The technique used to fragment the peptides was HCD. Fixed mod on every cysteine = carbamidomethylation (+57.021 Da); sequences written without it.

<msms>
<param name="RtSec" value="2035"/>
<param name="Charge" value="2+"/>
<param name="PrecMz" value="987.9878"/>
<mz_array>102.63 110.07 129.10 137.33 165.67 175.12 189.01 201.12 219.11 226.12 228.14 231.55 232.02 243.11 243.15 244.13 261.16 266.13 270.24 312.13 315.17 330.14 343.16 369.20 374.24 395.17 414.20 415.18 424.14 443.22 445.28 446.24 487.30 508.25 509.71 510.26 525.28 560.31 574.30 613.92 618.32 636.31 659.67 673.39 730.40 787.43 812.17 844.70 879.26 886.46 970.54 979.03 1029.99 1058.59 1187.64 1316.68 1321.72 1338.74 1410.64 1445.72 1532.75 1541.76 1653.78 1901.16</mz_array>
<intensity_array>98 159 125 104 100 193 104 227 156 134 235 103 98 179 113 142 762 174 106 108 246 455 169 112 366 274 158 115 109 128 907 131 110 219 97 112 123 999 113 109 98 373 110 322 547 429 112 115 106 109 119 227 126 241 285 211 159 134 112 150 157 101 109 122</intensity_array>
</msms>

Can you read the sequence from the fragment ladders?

The precursor appears at m/z 987.9878 with charge 2+; its neutral mass is 1973.961 Da.

Series: y; read from: C-terminus; start: water plus a proton (19.018):
y2 261.16: +242.14 = perhaps E + L/I, or K + N (order unknown)
y3 374.24: +113.08 = L/I
y4 445.28: +71.04 = A
y5 560.31: +115.03 = tentatively D
y6 673.39: +113.08 = L/I
y7 787.43: +114.04 = N
y? 1058.59: +271.16 = a gap, left open
y? 1187.64: +129.05 = E
y? 1316.68: +129.04 = E
y? 1445.72: +129.04 = E
y? 1532.75: +87.03 = S
Between the last y ion and the whole peptide (MH+): 442.22 = a gap, left open

b-ion series, N-terminus onward, starting at 1.007 (a proton):
b2 201.12: +200.11 = perhaps L/I + S, or T + V (order unknown)
b? 315.17: +114.05 = tentatively N, or G + G
b? 443.22: +128.05 = Q

Partial sequence: [gap 200.11][gap 114.05]QSEEE[gap 271.16]NL[gap 115.03]AL[gap 242.14]. Mass does not tell L from I, so L stands for either.

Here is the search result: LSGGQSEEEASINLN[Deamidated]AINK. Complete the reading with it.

The gap of 200.11 is LS, calculated 200.116.
The gap of 114.05 is GG, calculated 114.043.
The gap of 271.16 is ASI, calculated 271.153.
The gap of 115.03 is N[Deamidated], calculated 115.027.
The gap of 242.14 is NK, calculated 242.138.
The peptide's calculated mass is 1973.954 Da.

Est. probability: 99%
Marked peaks: y1-H2O (129.10), b2 (201.12), internal IN (228.14), internal GGQ (243.11), y2-H2O (243.15), y2-NH3 (244.13), y2 (261.16), b4 (315.17), internal SGGQ (330.14), internal NLN[Deamidated] (343.16), y3 (374.24), internal NLN[Deamidated]A (414.20), b5 (443.22), y4 (445.28), y5 (560.31), y6 (673.39), y7 (787.43), y10 (1058.59), y11 (1187.64), y12 (1316.68), y13 (1445.72), y14 (1532.75)